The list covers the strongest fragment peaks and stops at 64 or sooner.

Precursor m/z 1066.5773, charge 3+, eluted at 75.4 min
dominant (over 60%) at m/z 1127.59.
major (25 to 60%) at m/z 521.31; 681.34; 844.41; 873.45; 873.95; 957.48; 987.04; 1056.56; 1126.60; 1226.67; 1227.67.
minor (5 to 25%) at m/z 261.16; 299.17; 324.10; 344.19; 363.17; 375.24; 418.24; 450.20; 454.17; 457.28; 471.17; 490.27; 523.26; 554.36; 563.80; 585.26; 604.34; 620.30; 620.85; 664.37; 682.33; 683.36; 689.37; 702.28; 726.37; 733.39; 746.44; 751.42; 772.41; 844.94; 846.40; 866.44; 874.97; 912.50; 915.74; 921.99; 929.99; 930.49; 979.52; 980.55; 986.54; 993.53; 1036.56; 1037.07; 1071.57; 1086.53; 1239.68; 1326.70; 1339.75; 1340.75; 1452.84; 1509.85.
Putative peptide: (cam)-SAKLFFDLFLSSFQGLLVAVLYC(cam)FLNK, probability 0.50
Precursor neutral mass: 3196.710 Da
Explained peaks: 261.16: y2, 299.17: internal QGL, 324.10: internal YC(cam), 344.19: b3, 363.17: internal SFQ, 450.20: internal SSFQ, 457.28: b4, 471.17: internal YC(cam)F, 490.27: b8 2+, 521.31: y4, 523.26: internal LFFD, 563.80: b9 2+, 604.34: b5, 681.34: y5, 733.39: b6-H2O, 751.42: b6, 772.41: b13-NH3 2+, 844.41: y6, 844.94: b14 2+, 866.44: b7, 873.45: b15 2+, 873.95: b15 2+ isotope, 929.99: b16 2+, 930.49: b16 2+ isotope, 957.48: y7, 979.52: b8, 986.54: b17 2+, 1036.56: y18 2+, 1037.07: y18 2+ isotope, 1056.56: y8, 1071.57: b19 2+, 1126.60: b9, 1127.59: y9, 1226.67: y10, 1227.67: y10 isotope, 1239.68: b10, 1326.70: b11, 1339.75: y11, 1340.75: y11 isotope, 1452.84: y12, 1509.85: y13

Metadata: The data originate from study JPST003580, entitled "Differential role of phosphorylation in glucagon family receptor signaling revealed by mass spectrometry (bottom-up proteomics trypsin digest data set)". The sample is from Homo sapiens. Recorded for this sample: strain: FreeStyle 293-F; material: cells; treatment: vehicle (DMSO); time: 10 min. The peptides result from digestion with trypsin.